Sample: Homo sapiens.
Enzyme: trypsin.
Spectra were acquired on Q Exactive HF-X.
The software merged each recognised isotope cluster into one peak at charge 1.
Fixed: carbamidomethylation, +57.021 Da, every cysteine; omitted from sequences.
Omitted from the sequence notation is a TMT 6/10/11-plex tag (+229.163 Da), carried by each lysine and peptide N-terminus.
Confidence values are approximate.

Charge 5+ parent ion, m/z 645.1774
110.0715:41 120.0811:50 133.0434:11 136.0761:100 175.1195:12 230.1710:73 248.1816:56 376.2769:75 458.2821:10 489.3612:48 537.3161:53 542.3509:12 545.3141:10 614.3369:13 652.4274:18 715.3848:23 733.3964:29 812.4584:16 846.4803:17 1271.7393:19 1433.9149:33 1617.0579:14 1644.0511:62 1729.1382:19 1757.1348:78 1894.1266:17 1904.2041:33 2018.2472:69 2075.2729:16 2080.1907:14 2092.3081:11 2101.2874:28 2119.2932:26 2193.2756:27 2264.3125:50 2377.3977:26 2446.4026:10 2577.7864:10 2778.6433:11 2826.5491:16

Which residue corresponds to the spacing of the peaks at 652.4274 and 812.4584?
It works out to 160.0310, which fits cysteine (C) with carbamidomethylation (residue mass 160.0306).

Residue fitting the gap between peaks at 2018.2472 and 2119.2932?
The gap equals 101.0460 and corresponds to threonine (T), which has a residue mass of 101.0477.

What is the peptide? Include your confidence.
KFNVEKPLIFNTYQCYLK, 99%

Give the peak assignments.
imm F at 120.0811, imm C(cam) at 133.0434, imm Y at 136.0761, whole tag at 230.1710, y1 at 376.2769, y2 at 489.3612, y3 at 652.4274, y4 at 812.4584, b6 at 1433.9149, b8 at 1644.0511, a9 at 1729.1382, b9 at 1757.1348, b10 at 1904.2041, b11 at 2018.2472, b12-H2O at 2101.2874, b12 at 2119.2932

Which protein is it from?
Proline dehydrogenase 1, mitochondrial (PRODH, O43272), residues 400 to 417.